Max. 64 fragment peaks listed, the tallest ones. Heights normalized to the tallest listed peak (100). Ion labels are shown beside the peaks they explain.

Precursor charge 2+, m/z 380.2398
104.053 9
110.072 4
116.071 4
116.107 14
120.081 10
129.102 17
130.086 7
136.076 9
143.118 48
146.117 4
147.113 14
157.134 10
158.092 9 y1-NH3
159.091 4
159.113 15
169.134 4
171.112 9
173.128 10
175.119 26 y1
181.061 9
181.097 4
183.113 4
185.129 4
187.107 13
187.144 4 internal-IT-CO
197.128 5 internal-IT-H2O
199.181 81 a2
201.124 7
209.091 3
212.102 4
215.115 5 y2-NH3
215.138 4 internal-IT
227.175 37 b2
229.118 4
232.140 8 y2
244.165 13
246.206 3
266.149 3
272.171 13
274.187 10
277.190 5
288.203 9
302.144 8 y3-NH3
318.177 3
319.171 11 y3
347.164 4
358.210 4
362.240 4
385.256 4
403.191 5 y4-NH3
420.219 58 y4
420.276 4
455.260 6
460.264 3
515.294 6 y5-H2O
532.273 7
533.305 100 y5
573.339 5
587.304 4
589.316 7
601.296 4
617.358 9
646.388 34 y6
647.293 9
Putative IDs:
#1 LLITSGR	0.99
Modifications: none
Calculated mass: 758.4650 Da
Precursor error: +0.0 ppm
Intensity explained: 52%
Precursor neutral mass: 758.465 Da
Stretches of unproven order: none

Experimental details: Proteins were proteolysed with trypsin. The peptide ions were fragmented by HCD; the mass spectrometer was Q Exactive HF.